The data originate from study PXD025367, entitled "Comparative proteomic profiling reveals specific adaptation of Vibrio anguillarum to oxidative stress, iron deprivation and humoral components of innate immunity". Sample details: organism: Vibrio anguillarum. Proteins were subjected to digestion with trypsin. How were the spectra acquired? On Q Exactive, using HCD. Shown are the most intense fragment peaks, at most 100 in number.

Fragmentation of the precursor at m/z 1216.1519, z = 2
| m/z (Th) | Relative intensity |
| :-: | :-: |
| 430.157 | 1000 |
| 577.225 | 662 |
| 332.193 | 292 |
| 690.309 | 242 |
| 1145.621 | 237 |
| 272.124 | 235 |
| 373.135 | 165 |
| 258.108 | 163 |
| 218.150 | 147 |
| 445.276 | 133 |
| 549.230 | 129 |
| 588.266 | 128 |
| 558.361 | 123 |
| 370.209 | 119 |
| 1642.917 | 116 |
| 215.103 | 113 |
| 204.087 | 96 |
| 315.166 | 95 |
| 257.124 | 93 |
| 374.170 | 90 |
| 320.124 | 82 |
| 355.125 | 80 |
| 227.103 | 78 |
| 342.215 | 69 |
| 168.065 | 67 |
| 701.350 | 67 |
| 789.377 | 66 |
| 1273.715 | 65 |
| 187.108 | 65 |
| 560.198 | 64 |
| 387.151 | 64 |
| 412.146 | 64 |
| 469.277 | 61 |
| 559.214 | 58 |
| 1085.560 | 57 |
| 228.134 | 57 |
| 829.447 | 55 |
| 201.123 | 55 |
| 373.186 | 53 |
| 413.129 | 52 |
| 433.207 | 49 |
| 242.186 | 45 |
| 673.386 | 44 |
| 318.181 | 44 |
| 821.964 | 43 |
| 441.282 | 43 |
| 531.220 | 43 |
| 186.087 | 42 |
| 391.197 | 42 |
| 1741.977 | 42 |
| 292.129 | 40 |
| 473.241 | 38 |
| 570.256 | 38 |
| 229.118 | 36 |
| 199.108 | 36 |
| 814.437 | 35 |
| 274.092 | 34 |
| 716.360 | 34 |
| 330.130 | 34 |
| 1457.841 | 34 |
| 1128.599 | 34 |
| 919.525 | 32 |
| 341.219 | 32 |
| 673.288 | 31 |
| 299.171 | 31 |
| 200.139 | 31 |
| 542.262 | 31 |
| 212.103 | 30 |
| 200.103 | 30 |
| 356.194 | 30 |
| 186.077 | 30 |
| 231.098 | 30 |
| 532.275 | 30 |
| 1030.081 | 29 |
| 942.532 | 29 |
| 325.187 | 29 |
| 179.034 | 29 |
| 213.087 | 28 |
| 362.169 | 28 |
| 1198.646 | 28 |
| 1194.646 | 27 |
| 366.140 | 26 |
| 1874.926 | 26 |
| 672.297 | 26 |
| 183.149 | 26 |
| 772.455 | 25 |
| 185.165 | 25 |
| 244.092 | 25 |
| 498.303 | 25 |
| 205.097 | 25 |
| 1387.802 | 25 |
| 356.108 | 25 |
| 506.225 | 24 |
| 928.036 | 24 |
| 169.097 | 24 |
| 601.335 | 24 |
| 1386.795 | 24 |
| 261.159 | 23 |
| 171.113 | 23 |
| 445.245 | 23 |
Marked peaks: y2 +AK = 218.150, y3 +N = 332.193, y4 +I = 445.276, y5 +I = 558.361, y6 +D = 673.386, y7 +V = 772.455, y8 +F = 919.525, y10 +PE = 1145.621, y11 +K = 1273.715, y12 +L = 1386.795, y13 +A = 1457.841, y16 +GGA = 1642.917, y16^2+ = 821.964, y17 +V = 1741.977, y18^2+ +L = 928.036, y20^2+ +GF = 1030.081, b2 +(carb)-DV = 258.108, b3 +D = 373.135, b4 +G = 430.157, b5 +F = 577.225, b6 +L = 690.309, b7 +V = 789.377, y2-H2O = 200.139, y2-NH3 = 201.123, y3-NH3 = 315.166, y10-NH3 = 1128.599, b3-H2O = 355.125, b4-H2O = 412.146, b5-H2O = 559.214, b6-H2O = 672.297, a5 = 549.230, internal NA = 186.087, internal VD-CO = 187.108, internal PE-CO = 199.108, internal GAA = 200.103, internal GF = 205.097, internal VD = 215.103, internal PE = 227.103, internal IN = 228.134, internal DI = 229.118, internal LK = 242.186, internal GGAA = 257.124, internal FL = 261.159, internal VDG = 272.124, internal INA = 299.171, internal GFL = 318.181, internal DGF = 320.124, internal IIN = 341.219, internal FVD = 362.169, internal PEF = 374.170, internal DGFL = 433.207, internal PEFV = 473.241, internal PEFVD = 588.266, internal PEFVDI = 701.350, y12 isotope = 1387.802
Possible peptides: {"(carb)-DVDGFLVGGAALKPEFVDIINAK": 0.85}
Modified residues: carbamylation on the N-terminus; Error: +4.0 ppm; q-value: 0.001; Stretches of unproven order: D1-V2, G8-A10, P14-E15, A22-K23